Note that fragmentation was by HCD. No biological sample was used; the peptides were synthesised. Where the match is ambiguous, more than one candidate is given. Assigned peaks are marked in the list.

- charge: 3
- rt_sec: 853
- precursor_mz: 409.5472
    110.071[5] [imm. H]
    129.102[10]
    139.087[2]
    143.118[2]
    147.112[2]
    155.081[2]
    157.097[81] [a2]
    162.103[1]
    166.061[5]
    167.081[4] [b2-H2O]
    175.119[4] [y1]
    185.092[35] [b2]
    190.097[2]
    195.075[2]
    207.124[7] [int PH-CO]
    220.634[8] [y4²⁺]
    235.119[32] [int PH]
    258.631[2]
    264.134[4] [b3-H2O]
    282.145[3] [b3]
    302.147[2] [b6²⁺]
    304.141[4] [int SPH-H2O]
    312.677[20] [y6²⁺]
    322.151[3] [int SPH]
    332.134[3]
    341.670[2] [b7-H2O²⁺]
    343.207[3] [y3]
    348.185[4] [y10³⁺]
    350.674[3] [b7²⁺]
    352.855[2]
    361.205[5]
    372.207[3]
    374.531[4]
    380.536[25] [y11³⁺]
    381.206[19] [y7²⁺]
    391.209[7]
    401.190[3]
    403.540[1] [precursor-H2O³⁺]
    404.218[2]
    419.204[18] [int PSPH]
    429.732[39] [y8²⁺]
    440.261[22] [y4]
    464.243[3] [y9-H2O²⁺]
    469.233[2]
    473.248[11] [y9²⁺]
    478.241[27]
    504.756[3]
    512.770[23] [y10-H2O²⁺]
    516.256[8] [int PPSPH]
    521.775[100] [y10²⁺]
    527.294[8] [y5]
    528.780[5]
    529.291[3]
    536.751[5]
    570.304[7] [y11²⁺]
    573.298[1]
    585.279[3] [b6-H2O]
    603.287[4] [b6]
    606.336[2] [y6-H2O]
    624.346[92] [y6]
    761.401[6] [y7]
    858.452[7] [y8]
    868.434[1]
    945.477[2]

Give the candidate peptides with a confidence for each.
1) SPPSPHPSPPAR [99%]